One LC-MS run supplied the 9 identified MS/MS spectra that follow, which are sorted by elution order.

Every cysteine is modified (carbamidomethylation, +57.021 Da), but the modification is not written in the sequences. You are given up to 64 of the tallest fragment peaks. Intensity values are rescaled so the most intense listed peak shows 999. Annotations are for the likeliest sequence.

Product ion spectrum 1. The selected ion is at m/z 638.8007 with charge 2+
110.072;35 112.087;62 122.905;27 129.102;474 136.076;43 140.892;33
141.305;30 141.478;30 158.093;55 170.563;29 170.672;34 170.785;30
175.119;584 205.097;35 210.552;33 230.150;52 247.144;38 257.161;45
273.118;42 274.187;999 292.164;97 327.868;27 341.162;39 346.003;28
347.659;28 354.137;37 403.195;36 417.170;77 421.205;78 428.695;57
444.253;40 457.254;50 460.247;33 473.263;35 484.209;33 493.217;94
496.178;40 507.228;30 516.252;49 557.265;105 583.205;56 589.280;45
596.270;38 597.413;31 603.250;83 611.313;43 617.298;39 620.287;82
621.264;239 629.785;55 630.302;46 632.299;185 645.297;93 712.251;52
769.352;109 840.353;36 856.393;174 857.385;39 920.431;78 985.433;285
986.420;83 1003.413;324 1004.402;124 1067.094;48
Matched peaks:
mz,ion
175.119,y1
274.187,y2
460.247,y4
632.299,y6
769.352,y7
856.393,y8
428.695,y8^2
985.433,y9
493.217,y9^2
557.265,y10^2
292.164,b2
421.205,b3
645.297,b5
1003.413,b9
158.093,y1-NH3
257.161,y2-NH3
484.209,y9-H2O^2
403.195,b3-H2O
617.298,a5
629.785,parent-H2O^2
354.137,int. ESH
110.072,H immonium
112.087,R-NH3 immonium
136.076,Y immonium
Ranking:
#1 YKESHGDADVR, probability 0.99
Matched intensity: 60%
Backbone bonds with an ion: 8 of 10
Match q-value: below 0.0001
From protein: DNA/RNA-binding domain-containing protein (AXG93_1335s1060, A0A176W884)
Organism: Marchantia polymorpha

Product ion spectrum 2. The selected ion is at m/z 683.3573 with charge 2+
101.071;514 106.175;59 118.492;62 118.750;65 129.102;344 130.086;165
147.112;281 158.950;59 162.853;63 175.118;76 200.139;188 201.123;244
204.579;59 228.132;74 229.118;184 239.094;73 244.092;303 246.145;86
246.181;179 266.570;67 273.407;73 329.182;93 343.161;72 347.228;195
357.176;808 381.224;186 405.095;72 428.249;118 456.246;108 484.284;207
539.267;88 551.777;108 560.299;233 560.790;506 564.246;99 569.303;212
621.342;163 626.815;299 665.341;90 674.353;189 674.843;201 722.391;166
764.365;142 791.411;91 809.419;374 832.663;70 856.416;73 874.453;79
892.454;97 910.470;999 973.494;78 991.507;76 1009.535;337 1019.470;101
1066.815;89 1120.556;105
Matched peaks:
mz,ion
147.112,y1
246.181,y2
347.228,y3
484.284,y4
621.342,y5
722.391,y6
809.419,y7
910.470,y8
1009.535,y9
569.303,y10^2
626.815,y11^2
229.118,b2
357.176,b3
456.246,b4
129.102,y1-H2O
130.086,y1-NH3
791.411,y7-H2O
892.454,y8-H2O
560.299,y10-H2O^2
560.790,y10-NH3^2
201.123,a2
329.182,a3
428.249,a4
674.353,parent-H2O^2
674.843,parent-NH3^2
200.139,int. QV-CO
228.132,int. QV
244.092,int. DQ
343.161,int. DQV
101.071,Q immonium
Ranking:
#1 LDQVTSTHHTVK, probability 0.99
Matched intensity: 78%
Backbone bonds with an ion: 11 of 11
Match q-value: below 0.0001

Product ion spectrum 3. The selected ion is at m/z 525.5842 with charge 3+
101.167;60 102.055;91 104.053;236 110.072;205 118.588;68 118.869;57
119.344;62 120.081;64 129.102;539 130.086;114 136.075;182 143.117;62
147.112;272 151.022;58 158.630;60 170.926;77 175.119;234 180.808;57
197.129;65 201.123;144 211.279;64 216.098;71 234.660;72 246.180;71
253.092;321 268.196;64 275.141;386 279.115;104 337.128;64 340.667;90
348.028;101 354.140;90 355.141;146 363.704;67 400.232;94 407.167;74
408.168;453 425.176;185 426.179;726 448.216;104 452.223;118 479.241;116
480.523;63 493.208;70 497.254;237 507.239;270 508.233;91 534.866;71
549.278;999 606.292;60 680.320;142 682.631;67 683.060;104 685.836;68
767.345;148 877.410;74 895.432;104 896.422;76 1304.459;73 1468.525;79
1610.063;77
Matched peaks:
mz,ion
175.119,y1
549.278,y4
275.141,y4^2
680.320,y5
767.345,y6
452.223,b4
340.667,b6^2
895.432,b9
448.216,b9^2
877.410,b9-H2O
216.098,int. GAS
102.055,E immonium
104.053,M immonium
110.072,H immonium
136.075,Y immonium
Ranking:
#1 KEHGEVGASMPYNR, probability 0.90
Matched intensity: 35%
Backbone bonds with an ion: 6 of 13
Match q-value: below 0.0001

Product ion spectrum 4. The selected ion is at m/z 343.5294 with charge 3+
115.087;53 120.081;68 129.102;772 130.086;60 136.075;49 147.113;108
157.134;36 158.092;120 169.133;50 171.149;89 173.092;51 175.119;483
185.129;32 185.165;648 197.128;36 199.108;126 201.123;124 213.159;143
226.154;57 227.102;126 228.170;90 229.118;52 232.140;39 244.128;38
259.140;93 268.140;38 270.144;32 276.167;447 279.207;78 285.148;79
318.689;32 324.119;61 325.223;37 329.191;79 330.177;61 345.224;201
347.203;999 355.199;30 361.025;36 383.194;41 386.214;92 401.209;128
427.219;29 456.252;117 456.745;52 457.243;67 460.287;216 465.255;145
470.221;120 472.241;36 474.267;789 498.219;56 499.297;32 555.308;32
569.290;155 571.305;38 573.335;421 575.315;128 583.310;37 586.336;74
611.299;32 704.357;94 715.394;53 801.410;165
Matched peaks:
mz,ion
175.119,y1
276.167,y2
347.203,y3
460.287,y4
575.315,y5
704.357,y6
801.410,y7
401.209,y7^2
465.255,y8^2
228.170,b2
325.223,b3
569.290,b5
285.148,b5^2
158.092,y1-NH3
259.140,y2-NH3
329.191,y3-H2O
330.177,y3-NH3
456.252,y8-H2O^2
456.745,y8-NH3^2
157.134,int. LA-CO
173.092,int. AT
185.129,int. LA
199.108,int. PE-CO
201.123,int. DL-CO
226.154,int. KP
227.102,int. PE
229.118,int. DL
355.199,int. KPE
470.221,int. KPED
Ranking:
#1 VKPEDLATR, probability 0.99
Matched intensity: 50%
Backbone bonds with an ion: 8 of 8
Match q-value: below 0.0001

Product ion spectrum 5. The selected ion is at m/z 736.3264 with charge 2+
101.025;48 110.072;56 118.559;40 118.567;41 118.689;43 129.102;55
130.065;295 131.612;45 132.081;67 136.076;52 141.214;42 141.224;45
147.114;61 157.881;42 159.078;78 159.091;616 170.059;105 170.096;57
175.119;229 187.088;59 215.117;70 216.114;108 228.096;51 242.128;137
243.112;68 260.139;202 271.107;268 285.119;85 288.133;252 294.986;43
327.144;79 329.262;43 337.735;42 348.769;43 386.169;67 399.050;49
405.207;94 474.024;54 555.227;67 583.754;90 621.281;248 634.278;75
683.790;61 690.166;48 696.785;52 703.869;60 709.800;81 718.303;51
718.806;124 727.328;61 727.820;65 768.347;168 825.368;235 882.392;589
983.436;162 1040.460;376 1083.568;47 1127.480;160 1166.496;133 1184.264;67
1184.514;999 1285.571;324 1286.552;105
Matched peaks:
mz,ion
175.119,y1
405.207,y3
621.281,y5
768.347,y6
825.368,y7
882.392,y8
983.436,y9
1040.460,y10
1127.480,y11
1184.514,y12
1285.571,y13
288.133,b2
1166.496,y12-H2O
583.754,y12-H2O^2
634.278,y13-H2O^2
327.144,b3-H2O
260.139,a2
727.328,parent-H2O^2
727.820,parent-NH3^2
159.091,W immonium
Ranking:
#1 WTGSGTGGFSETER, probability 0.99
Matched intensity: 62%
Backbone bonds with an ion: 11 of 13
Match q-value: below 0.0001
From protein: Uncharacterized protein (AXG93_2584s1480, A0A176VGN8)
Organism: Marchantia polymorpha

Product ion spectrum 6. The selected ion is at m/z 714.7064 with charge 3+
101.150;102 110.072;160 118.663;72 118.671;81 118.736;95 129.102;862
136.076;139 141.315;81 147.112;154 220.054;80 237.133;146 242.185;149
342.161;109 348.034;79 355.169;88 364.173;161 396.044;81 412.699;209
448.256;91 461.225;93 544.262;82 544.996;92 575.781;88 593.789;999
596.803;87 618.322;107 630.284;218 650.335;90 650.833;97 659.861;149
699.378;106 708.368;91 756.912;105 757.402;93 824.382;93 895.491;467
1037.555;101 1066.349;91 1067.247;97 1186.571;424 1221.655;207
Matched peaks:
mz,ion
147.112,y1
699.378,y6
895.491,y8
448.256,y8^2
1037.555,y10
1221.655,y12
659.861,y13^2
756.912,y15^2
237.133,b2
630.284,b5
364.173,b6^2
824.382,b7
412.699,b7^2
461.225,b8^2
129.102,y1-H2O
355.169,b6-H2O^2
544.262,b10-H2O^2
110.072,H immonium
136.076,Y immonium
Ranking:
#1 VHYETPPPPSAAPVVSQTHK, probability 0.90
Matched intensity: 53%
Backbone bonds with an ion: 9 of 19
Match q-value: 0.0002

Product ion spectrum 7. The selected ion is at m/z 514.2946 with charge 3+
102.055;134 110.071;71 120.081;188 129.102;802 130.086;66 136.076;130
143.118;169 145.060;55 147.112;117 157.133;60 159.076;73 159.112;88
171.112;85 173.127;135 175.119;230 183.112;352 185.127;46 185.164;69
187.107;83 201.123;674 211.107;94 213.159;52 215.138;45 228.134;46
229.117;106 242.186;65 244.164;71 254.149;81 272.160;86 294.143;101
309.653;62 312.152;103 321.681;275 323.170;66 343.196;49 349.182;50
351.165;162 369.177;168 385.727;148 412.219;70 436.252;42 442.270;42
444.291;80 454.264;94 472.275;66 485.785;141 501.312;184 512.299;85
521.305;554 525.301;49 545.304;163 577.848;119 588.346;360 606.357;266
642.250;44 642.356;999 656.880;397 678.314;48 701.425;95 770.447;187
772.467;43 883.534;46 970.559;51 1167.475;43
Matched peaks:
mz,ion
175.119,y1
349.182,y3
545.304,y5
642.356,y6
321.681,y6^2
770.447,y7
385.727,y7^2
883.534,y8
442.270,y8^2
970.559,y9
485.785,y9^2
521.305,y10^2
577.848,y11^2
606.357,y12^2
656.880,y13^2
229.117,b2
512.299,y10-H2O^2
211.107,b2-H2O
312.152,b3-H2O
369.177,b4-H2O
102.055,a1
201.123,a2
143.118,int. GI-CO
157.133,int. IA-CO
159.076,int. TG
159.112,int. VS-CO
171.112,int. GI
185.127,int. IA
187.107,int. VS
242.186,int. IK
254.149,int. TGI-H2O
272.160,int. TGI
343.196,int. TGIA
Ranking:
#1 EVTGIASIKPPVSSR, probability 0.99
Matched intensity: 61%
Backbone bonds with an ion: 11 of 14
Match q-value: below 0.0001
From protein: Uncharacterized protein (AXG93_4421s1270, A0A176WGF8)
Organism: Marchantia polymorpha

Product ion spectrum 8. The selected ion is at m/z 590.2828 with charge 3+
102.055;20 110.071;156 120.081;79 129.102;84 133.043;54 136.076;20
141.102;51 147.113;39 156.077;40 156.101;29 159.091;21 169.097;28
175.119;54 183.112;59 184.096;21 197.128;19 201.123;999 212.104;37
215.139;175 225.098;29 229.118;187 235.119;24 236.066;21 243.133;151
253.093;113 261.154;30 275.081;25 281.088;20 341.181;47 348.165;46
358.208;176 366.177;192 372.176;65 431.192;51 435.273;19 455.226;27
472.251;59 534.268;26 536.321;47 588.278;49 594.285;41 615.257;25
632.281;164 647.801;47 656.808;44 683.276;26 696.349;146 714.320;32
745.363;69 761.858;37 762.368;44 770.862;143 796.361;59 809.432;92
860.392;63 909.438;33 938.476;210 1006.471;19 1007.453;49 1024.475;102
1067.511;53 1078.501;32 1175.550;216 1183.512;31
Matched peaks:
mz,ion
147.113,y1
261.154,y2
358.208,y3
472.251,y4
632.281,y5
745.363,y6
860.392,y7
1007.453,y8
1078.501,y9
1175.550,y10
588.278,y10^2
656.808,y11^2
714.320,y12^2
770.862,y13^2
229.118,b2
594.285,b5
909.438,b8
455.226,b8^2
1024.475,b9
129.102,y1-H2O
341.181,y3-NH3
615.257,y5-NH3
647.801,y11-H2O^2
761.858,y13-H2O^2
201.123,a2
141.102,int. PA-CO
169.097,int. PA
212.104,int. NP
225.098,int. DH-CO
235.119,int. HP
253.093,int. DH
275.081,int. CN
366.177,int. LDH
431.192,int. PAFD
110.071,H immonium
120.081,F immonium
133.043,C(cam) immonium
Ranking:
#1 DLLDHPAFDICNPNK, probability 0.99
Matched intensity: 70%
Backbone bonds with an ion: 13 of 14
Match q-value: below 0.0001
From protein: Peptidase M1 leukotriene A4 hydrolase/aminopeptidase C-terminal domain-containing protein (AXG93_3102s1340, A0A176W8A8)
Organism: Marchantia polymorpha

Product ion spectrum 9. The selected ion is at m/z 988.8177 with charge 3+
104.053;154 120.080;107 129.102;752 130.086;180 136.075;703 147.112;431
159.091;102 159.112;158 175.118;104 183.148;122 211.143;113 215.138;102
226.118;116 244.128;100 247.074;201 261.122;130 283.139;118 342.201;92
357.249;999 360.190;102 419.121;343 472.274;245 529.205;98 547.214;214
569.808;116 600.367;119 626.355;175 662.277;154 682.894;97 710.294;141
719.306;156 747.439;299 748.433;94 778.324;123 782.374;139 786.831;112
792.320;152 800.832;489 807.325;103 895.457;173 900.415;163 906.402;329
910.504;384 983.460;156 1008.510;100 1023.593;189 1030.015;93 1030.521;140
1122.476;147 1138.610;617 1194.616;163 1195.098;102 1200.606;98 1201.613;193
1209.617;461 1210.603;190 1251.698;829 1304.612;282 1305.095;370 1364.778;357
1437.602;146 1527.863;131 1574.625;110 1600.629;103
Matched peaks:
mz,ion
147.112,y1
357.249,y3
472.274,y4
600.367,y5
747.439,y6
910.504,y7
1023.593,y8
1138.610,y9
569.808,y9^2
1251.698,y10
626.355,y10^2
1364.778,y11
682.894,y11^2
1527.863,y12
1030.015,y17^2
1209.617,y20^2
247.074,b2
419.121,b4
547.214,b5
807.325,b7
906.402,b8
1122.476,b10
662.277,b12^2
1437.602,b13
719.306,b13^2
1600.629,b14
800.832,b14^2
1304.612,b22^2
129.102,y1-H2O
130.086,y1-NH3
1200.606,y20-H2O^2
529.205,b5-H2O
710.294,b13-H2O^2
792.320,b14-NH3^2
183.148,int. PI-CO
211.143,int. PI
244.128,int. DK
261.122,int. PY
342.201,int. IID
360.190,int. PYV
104.053,M immonium
120.080,F immonium
136.075,Y immonium
1030.521,y17^2 13C
Ranking:
#1 MDGDKPYVTDNSNYIIDLYFKDPIK, probability 0.99
Matched intensity: 80%
Backbone bonds with an ion: 18 of 24
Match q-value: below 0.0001
From protein: ribose-5-phosphate isomerase (AXG93_855s1030, A0A176VWL8)
Organism: Marchantia polymorpha

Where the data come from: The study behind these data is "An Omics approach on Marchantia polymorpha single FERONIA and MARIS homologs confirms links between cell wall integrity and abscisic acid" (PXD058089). Biological source: Marchantia polymorpha. Conditions of this sample: run type: fraction series; material: thallus with rhizoids; pooled conditions: Tak-1, Tak-2, Mpfer-1, Mpmri-1; extract: strong cation exchange fractionation; fraction: SCX fraction 8. The proteins had been digested by trypsin. For these measurements the instrument was Q Exactive Plus and fragmentation was done by HCD.